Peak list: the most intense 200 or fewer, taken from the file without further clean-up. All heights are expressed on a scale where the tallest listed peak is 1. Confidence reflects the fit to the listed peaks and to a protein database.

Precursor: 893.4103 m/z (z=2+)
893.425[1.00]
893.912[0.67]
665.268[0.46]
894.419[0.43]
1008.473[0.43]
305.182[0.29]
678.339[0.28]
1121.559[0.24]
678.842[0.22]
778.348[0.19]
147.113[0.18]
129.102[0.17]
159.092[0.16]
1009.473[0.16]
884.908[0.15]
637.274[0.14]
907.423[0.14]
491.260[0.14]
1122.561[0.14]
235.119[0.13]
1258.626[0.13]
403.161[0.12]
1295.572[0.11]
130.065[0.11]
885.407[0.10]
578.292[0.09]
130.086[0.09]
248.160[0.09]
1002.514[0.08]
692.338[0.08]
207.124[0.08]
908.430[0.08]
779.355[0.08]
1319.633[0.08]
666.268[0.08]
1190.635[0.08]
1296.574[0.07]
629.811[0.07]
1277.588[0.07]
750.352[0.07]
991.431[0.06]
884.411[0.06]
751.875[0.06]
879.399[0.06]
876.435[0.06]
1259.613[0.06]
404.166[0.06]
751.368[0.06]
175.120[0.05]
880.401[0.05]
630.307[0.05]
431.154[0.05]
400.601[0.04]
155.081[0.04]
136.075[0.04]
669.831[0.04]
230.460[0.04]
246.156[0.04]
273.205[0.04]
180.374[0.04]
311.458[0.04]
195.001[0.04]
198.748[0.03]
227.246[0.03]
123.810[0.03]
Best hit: [-17.0265]-QGDFPHLTSQNSWGTK
Assignment confidence: secure, 99%
Close rivals: none
Calculated mass: 1784.8118 Da
Bond coverage: 12 of 15
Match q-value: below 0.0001
Peak labels:
665.268  b6
1008.473  y9
305.182  y3
678.339  y12(2+)
1121.559  y10
678.842  y12(2+) 13C
778.348  b7
147.113  y1
129.102  y1-H2O
159.092  imm(W)
1009.473  y9 13C
884.908  parent-NH3(2+)
637.274  a6
907.423  y8
491.260  y4
1122.561  y10 13C
235.119  internal PH
1258.626  y11
403.161  a4
1295.572  b12
885.407  parent-NH3(2+) 13C
578.292  y5
130.086  y1-NH3
248.160  y2
692.338  y6
207.124  internal PH-CO
908.430  y8 13C
779.355  b7 13C
666.268  b6 13C
1296.574  b12 13C
629.811  y11(2+)
750.352  a7
884.411  parent-H2O(2+)
751.875  y13(2+)
879.399  b8
404.166  a4 13C
880.401  b8 13C
630.307  y11(2+) 13C
431.154  b4
669.831  y12-NH3(2+)

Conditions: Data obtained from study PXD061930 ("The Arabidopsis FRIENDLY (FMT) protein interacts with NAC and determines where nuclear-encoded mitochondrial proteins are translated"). Source organism: Arabidopsis thaliana. Sample conditions: material: seedlings; time: 8 days growth, 6 h biotin labelling; medium: liquid medium; extract: streptavidin-purified biotinylated proteins, on-bead trypsin digest. The proteins had been digested by trypsin. Data acquired on Q Exactive Plus.